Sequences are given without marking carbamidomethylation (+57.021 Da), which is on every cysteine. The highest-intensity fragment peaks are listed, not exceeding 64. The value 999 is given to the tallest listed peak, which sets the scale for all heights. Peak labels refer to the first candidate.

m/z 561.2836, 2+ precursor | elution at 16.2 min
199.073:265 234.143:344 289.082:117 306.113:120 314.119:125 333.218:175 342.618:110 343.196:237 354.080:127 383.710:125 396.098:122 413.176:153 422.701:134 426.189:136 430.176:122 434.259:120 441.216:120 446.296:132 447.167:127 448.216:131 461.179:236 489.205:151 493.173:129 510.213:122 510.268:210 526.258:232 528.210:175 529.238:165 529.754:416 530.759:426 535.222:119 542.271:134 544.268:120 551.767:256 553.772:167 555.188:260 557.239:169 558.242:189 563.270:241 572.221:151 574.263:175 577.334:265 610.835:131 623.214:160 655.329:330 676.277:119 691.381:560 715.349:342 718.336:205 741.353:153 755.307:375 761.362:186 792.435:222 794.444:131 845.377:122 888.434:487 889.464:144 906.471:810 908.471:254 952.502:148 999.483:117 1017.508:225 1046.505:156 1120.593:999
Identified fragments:
y2	234.143
y3	333.218
y4	446.296
y5	577.334
y6	691.381
y7	792.435
y8	906.471
b6	676.277
b8	888.434
y9-NH3	1017.508
b2-NH3	199.073
b4-H2O	413.176
b5-NH3	528.210
internal NTNM	461.179
Proposed peptide: SQNTNMLVSK
Probability correct: 0.99
PTMs: none
Molecular formula: C45H80N14O17S
Precursor error: -1.8 ppm
Organism: Brucella abortus
Order not shown by the fragments: S1-Q2, S9-K10

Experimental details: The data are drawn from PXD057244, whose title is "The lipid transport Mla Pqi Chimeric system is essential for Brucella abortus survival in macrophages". The sample was sourced from Brucella abortus. Experimental condition: material: cell lysate; extract: Strep-tag affinity pull-down of MpcA (MagStrep XT beads). Protein cleavage by trypsin. The experiment used timsTOF Pro as its mass spectrometer.